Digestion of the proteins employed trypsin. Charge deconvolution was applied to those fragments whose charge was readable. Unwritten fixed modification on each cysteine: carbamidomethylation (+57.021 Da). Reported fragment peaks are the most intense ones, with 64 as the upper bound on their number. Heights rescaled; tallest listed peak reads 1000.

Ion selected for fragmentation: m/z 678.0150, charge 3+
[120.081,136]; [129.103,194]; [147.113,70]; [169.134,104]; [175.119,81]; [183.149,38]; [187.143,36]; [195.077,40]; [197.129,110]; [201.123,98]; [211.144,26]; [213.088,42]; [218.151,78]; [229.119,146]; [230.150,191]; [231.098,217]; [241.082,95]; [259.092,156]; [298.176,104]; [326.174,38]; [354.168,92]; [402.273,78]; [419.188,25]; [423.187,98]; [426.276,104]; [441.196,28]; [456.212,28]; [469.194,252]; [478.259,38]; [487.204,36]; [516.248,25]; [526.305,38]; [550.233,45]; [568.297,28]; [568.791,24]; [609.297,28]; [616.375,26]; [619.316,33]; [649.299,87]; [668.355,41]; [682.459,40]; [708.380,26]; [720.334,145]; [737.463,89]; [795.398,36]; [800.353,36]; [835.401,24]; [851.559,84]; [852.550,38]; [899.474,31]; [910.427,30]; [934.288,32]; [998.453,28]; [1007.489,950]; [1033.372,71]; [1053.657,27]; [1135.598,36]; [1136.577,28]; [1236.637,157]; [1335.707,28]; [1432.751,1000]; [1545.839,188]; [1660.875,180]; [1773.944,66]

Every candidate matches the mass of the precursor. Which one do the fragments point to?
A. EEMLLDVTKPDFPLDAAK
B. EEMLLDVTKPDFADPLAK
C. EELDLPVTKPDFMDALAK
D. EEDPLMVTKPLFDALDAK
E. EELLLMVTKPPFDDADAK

C; EELDLPVTKPDFMDALAK. Matched b and y ions per candidate: 4 for A, 4 for B, 18 for C, 4 for D and 5 for E.

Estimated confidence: 99%
Annotation: 1432.751 -> y13, 1007.489 -> y9, 469.194 -> b4-H2O, 231.098 -> a2, 129.103 -> y1-H2O, 230.150 -> internal TK, 1545.839 -> y14, 1660.875 -> y15, 1236.637 -> y11, 259.092 -> b2, 229.119 -> internal LD, 120.081 -> Imm-F, 197.129 -> internal PV, 169.134 -> internal PV-CO, 298.176 -> internal PVT, 201.123 -> y2-NH3, 241.082 -> b2-H2O, 354.168 -> b3-H2O, 218.151 -> y2, 402.273 -> y4, 147.113 -> y1, 1773.944 -> y16, 213.088 -> internal PD, 668.355 -> y12(2+), 183.149 -> internal LP-CO, 326.174 -> internal DLP, 795.398 -> y7, 1135.598 -> y10, 487.204 -> b4, 619.316 -> b11(2+), 910.427 -> y8, 1335.707 -> y12, 568.297 -> y10(2+), 211.144 -> internal LP